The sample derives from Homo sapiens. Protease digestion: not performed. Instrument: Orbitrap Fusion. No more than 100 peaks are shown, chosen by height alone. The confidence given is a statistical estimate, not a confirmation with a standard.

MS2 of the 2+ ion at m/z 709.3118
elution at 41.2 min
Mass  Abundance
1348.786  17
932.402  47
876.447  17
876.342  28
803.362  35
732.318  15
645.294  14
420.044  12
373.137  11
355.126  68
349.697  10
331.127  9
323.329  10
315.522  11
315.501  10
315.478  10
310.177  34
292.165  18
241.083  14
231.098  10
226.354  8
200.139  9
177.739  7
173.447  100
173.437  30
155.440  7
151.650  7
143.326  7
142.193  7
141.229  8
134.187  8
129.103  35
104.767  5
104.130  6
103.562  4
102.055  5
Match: EENLEASGDYKY (very high)
Mods: none | Formula: C61H88N14O25 | Calculated mass: 1416.6045 Da | Precursor mass error: +3.2 ppm | Share of listed intensity explained: 43% | Cleavages seen: 6 of 11 | Species: Homo sapiens
Fragment annotation: a1 at 102.055, a2 at 231.098, b2-18 at 241.083, y2-18 at 292.165, y2 at 310.177, internal ASGD at 331.127, b3-18 at 355.126, b3 at 373.137, y5 at 645.294, y6 at 732.318, y7 at 803.362, y8 at 932.402